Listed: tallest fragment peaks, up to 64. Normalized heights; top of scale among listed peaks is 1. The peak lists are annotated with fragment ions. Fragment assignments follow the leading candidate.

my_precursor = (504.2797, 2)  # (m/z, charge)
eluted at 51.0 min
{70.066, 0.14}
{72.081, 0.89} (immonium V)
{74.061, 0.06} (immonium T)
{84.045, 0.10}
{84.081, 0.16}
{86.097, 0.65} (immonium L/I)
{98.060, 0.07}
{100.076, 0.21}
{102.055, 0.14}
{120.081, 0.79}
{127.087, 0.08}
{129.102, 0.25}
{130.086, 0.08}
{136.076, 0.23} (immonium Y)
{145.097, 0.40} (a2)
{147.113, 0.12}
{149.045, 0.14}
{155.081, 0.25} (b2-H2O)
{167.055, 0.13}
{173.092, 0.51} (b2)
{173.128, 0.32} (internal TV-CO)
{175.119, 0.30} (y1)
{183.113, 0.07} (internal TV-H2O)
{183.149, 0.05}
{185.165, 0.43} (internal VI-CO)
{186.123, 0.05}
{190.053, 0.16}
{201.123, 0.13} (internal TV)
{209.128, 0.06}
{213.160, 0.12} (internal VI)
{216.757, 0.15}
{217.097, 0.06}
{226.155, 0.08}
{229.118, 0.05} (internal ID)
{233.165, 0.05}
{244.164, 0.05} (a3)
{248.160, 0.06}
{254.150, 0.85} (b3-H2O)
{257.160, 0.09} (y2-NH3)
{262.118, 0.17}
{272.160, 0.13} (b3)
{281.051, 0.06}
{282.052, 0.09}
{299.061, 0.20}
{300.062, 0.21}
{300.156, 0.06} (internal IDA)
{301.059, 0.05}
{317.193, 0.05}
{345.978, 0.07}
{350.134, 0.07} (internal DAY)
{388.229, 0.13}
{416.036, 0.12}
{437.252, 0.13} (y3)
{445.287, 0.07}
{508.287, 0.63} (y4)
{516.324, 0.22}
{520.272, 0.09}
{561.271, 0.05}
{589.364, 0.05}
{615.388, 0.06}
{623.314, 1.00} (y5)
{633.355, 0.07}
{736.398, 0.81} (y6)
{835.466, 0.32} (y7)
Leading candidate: ATVIDAYVR (confidence 99%)
Modified residues: none
Precursor error: +0.1 ppm
Bonds covered: 6 of 8
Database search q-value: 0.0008
Protein's organism: Mus musculus

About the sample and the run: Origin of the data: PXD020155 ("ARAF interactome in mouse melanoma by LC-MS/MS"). The sample under study is from Mus musculus. The digesting enzyme was trypsin. Instrument = Q Exactive HF-X; fragmentation = HCD.